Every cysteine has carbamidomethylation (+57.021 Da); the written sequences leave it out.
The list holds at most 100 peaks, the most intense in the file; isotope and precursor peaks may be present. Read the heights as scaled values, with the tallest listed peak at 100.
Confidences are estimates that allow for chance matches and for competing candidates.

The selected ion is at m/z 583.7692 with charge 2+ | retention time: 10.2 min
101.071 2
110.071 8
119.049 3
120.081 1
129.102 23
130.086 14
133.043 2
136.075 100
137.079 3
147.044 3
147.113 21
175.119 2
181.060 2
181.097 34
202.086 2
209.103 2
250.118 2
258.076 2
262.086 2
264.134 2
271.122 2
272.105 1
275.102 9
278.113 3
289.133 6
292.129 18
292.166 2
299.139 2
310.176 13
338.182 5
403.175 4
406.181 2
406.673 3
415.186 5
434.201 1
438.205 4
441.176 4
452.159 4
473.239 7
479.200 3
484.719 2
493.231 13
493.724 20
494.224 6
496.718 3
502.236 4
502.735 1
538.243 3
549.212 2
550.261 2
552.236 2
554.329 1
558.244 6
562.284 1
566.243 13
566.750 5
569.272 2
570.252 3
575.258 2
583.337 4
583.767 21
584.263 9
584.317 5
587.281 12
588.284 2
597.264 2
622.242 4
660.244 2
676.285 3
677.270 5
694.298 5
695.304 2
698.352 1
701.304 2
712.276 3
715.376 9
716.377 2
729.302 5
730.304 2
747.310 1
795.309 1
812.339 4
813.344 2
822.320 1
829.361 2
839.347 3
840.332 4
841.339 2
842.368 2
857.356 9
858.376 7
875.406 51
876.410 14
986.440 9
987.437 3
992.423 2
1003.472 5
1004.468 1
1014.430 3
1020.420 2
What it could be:
1. YQCKNYYK: 0.99
Elemental formula: C53H75N13O15S; Mass error: +1.0 ppm; Intensity explained: 71%; Backbone bonds with an ion: 7 of 7; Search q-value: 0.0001; From protein: Haptoglobin (HP, P00738); Protein's organism: Homo sapiens; Neutral mass: 1165.524 Da; Stretches of unproven order: none
What each peak is:
m/z 101.071: immonium Q
m/z 129.102: y1-H2O
m/z 130.086: y1-NH3
m/z 133.043: immonium C(cam)
m/z 136.075: immonium Y
m/z 137.079: immonium Y isotope
m/z 147.113: y1
m/z 250.118: int(NY-CO)
m/z 264.134: a2
m/z 275.102: b2-NH3
m/z 278.113: int(NY)
m/z 289.133: int(CK)
m/z 292.129: b2
m/z 292.166: y2-H2O
m/z 310.176: y2
m/z 403.175: int(CKN)
m/z 438.205: y6^2
m/z 441.176: int(NYY)
m/z 452.159: b3
m/z 473.239: y3
m/z 493.724: y7-NH3^2
m/z 494.224: y7-NH3^2 isotope
m/z 502.236: y7^2
m/z 502.735: y7^2 isotope
m/z 569.272: y4-H2O
m/z 570.252: y4-NH3
m/z 575.258: p-NH3^2
m/z 583.767: p^2
m/z 587.281: y4
m/z 588.284: y4 isotope
m/z 676.285: b5-H2O
m/z 677.270: b5-NH3
m/z 694.298: b5
m/z 695.304: b5 isotope
m/z 698.352: y5-NH3
m/z 715.376: y5
m/z 716.377: y5 isotope
m/z 829.361: a6
m/z 839.347: b6-H2O
m/z 840.332: b6-NH3
m/z 841.339: b6-NH3 isotope
m/z 857.356: b6
m/z 858.376: y6-NH3
m/z 875.406: y6
m/z 876.410: y6 isotope
m/z 986.440: y7-NH3
m/z 987.437: y7-NH3 isotope
m/z 992.423: a7
m/z 1003.472: y7
m/z 1004.468: y7 isotope
m/z 1020.420: b7

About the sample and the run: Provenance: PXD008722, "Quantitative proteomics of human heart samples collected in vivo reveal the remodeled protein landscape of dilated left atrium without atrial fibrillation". The sample was sourced from Homo sapiens. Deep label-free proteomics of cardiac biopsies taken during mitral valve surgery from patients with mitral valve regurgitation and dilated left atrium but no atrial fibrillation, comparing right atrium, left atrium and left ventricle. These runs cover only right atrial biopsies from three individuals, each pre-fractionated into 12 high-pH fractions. Digest: trypsin. MS/MS on Q Exactive, fragmentation by HCD.